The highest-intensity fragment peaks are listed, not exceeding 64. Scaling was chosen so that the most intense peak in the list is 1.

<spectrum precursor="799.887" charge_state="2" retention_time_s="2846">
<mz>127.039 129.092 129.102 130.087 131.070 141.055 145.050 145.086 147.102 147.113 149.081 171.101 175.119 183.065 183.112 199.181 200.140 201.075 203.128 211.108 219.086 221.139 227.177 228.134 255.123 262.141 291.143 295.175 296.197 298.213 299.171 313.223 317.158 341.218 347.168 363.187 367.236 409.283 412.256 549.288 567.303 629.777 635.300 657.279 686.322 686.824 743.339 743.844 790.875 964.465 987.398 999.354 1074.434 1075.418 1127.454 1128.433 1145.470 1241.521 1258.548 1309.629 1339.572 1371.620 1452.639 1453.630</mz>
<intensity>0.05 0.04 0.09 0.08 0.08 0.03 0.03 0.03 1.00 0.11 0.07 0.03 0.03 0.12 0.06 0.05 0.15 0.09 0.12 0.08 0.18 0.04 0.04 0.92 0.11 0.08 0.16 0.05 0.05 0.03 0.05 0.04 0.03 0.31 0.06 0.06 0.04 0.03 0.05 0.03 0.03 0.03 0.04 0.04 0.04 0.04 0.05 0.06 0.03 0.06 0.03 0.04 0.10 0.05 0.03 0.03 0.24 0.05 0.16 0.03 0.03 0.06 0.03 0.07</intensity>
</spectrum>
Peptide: INILASNTDSANTDK with a sodium ion in place of a proton (+21.982 Da) (unlocalised) (90%)
Measured neutral mass: 1597.759 Da
Peaks accounted for:
* 228.134 = b2
* 341.218 = b3
* 1145.470 = y11
* 1258.548 = y12
* 200.140 = a2
* 147.113 = y1
* 1074.434 = y10
* 129.102 = y1-H2O
* 211.108 = b2-NH3
* 262.141 = y2
* 130.087 = y1-NH3
* 743.844 = y14^2+i
* 964.465 = b9
* 1371.620 = y13
* 363.187 = y3
* 743.339 = y14^2
* 412.256 = internal NILA
* 199.181 = internal IL-CO
* 1241.521 = y12-NH3
* 313.223 = a3
* 686.824 = y13^2+i
* 227.177 = internal IL
* 635.300 = y6
* 686.322 = y13^2
* 790.875 = prec-H2O^2
* 629.777 = y12^2
* 1452.639 = b14
* 1127.454 = y11-H2O
* 1128.433 = y11-NH3
* 298.213 = internal ILA
* 987.398 = y9

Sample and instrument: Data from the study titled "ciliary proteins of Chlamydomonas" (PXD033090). Biological source: Chlamydomonas reinhardtii. Cilia isolated by pH shock deciliation and sucrose gradient; RIPA lysis, acetone precipitation, reduction/alkylation, trypsin digestion in SDC; nano-LC C18 (EASY-nLC1200) on Q Exactive HF-X, DDA top 20 HCD; label-free quantification. The digest was prepared with trypsin. Precursor fragmentation: HCD.